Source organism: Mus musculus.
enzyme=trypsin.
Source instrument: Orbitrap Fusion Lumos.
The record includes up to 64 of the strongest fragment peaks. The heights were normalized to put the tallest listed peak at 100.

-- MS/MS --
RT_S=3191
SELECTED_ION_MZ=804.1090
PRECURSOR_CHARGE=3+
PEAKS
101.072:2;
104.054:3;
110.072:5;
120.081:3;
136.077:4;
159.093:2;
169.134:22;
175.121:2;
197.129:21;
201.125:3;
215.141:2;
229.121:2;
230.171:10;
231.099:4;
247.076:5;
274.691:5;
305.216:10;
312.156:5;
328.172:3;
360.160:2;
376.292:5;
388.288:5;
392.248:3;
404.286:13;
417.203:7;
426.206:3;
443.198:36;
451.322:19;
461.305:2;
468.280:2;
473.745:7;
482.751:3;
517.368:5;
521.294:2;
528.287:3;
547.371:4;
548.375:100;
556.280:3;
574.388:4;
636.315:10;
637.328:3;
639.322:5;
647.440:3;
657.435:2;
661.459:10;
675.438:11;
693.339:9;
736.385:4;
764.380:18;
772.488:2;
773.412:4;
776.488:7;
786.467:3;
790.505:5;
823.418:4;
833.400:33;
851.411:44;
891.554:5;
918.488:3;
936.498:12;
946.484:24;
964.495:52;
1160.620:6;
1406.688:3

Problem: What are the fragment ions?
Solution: 451.322 y1; 548.375 y2; 274.691 y2 2+; 661.459 y3; 790.505 y4; 891.554 y5; 392.248 b1; 521.294 b2; 636.315 b3; 693.339 b4; 764.380 b5; 851.411 b6; 964.495 b7; 1160.620 b9; 1406.688 b11; 772.488 y4-H2O; 833.400 b6-H2O; 946.484 b7-H2O; 736.385 a5; 823.418 a6; 936.498 a7; 169.134 internal PV-CO; 197.129 internal PV; 201.125 internal SL; 215.141 internal LT; 229.121 internal DL; 231.099 internal TE; 247.076 internal MD; 328.172 internal PVM; 360.160 internal MDL; 443.198 internal PVMD; 556.280 internal PVMDL; 104.054 imm. M; 305.216 tag ion

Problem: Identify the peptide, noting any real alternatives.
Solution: [+304.2071]-SEDGASLPVMDLTELPK[+304.2071]
Estimated probability: 99%
Close rivals: none close

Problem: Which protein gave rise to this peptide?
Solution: BRCA1-associated protein (Brap, Q99MP8), residues 246 to 262.

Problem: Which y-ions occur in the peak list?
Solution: y1, y2, y3, y4 and y5.

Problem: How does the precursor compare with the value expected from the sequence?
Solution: From the calculated m/z, 804.1059, an error of +3.9 ppm follows.

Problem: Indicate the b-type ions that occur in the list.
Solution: b1, b2, b3, b4, b5, b6, b7, b9 and b11.